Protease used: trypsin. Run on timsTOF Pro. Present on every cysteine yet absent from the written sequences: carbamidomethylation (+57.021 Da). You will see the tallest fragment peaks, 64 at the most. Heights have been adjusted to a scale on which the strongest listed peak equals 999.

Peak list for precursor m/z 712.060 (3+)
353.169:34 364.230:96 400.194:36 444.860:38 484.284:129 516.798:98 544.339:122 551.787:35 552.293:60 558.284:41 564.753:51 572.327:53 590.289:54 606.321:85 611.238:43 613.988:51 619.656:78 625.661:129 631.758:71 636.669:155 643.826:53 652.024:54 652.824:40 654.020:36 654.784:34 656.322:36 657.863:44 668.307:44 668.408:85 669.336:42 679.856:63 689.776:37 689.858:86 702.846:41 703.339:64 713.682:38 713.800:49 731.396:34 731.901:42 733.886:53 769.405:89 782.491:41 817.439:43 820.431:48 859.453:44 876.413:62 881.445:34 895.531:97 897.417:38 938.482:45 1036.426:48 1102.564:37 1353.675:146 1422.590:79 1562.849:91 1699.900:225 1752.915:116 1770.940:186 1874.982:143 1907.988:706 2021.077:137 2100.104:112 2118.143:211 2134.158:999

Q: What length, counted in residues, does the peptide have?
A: 19 residues.

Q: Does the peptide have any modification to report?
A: None.

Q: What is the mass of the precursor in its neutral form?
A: Take the m/z, subtract 1.00728, multiply what remains by 3, and you get 2133.158 Da.

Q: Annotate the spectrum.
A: 484.284 (y4) | 668.408 (y6) | 895.531 (y8) | 516.798 (y9²⁺) | 657.863 (y12²⁺) | 731.396 (y13²⁺) | 1562.849 (y14) | 1699.900 (y15) | 1770.940 (y16) | 1907.988 (y17) | 636.669 (y17³⁺) | 2021.077 (y18) | 364.230 (b3) | 572.327 (b5) | 820.431 (b7) | 1102.564 (b10) | 551.787 (b10²⁺) | 1353.675 (b12) | 733.886 (b13²⁺) | 769.405 (b14²⁺) | 1874.982 (b17) | 1752.915 (y16-H2O) | 859.453 (b8-H2O) | 817.439 (b15-NH3²⁺) | 2134.158 (parent) | 731.901 (y13²⁺ iso1)

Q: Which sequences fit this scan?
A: LLHAHTFGPQHNLAIHSLK (99%)